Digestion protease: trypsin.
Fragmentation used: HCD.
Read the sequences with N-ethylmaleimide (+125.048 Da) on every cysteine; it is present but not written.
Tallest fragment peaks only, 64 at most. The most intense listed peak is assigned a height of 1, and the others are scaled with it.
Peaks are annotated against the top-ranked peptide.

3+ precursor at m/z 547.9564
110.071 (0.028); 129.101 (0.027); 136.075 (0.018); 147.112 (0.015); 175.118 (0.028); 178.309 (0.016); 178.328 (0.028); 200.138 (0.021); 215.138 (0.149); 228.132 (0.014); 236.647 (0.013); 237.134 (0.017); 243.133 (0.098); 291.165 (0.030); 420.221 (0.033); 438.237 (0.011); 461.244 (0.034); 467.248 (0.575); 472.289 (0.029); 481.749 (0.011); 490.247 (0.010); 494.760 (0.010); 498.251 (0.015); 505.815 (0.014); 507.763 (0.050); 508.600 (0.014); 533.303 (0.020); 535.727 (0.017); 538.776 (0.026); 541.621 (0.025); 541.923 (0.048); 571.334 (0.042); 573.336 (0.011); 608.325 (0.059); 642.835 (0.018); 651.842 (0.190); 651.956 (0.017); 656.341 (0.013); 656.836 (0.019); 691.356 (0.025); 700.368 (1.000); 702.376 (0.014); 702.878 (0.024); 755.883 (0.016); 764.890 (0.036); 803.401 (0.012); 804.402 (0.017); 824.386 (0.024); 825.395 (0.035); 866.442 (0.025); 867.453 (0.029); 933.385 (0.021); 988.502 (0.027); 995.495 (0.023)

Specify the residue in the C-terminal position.
Arginine, R.

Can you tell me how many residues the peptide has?
The peptide has 16 residues.

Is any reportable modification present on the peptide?
No, none to report.

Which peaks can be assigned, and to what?
* 175.12 = y(1)
* 215.14 = a(2)
* 243.13 = b(2)
* 420.22 = y(4)
* 467.25 = y(14)(3+)
* 494.76 = y(10)(2+)
* 498.25 = b(5)
* 533.30 = y(5)
* 608.33 = y(12)(2+)
* 642.84 = y(13)-H2O(2+)
* 651.84 = y(13)(2+)
* 691.36 = y(14)-H2O(2+)
* 700.37 = y(14)(2+)
* 755.88 = y(15)-H2O(2+)
* 764.89 = y(15)(2+)
* 988.50 = y(10)

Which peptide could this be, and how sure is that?
IEPSARPPSSSLSASR 99%